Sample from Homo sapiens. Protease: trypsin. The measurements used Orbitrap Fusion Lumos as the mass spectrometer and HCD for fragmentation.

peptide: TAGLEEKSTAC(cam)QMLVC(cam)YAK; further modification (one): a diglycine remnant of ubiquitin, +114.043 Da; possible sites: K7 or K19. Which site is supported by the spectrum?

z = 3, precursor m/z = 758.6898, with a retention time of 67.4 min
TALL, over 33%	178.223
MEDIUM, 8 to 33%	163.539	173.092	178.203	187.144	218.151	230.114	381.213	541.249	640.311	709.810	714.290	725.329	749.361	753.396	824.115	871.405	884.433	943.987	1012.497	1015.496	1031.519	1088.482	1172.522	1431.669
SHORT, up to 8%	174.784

The signal assigned to y4 at 541.249, y6 at 753.396 and y7 at 884.433 is compatible with K7 and not with K19. The modified site is K7, giving TAGLEEK(gg)STAC(cam)QMLVC(cam)YAK.

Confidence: 0.99
Assignments:
- y2, 218.15
- y3, 381.21
- y4, 541.25
- y5, 640.31
- y6, 753.40
- y7, 884.43
- y8, 1012.50
- y9, 1172.52
- b2, 173.09
- b3, 230.11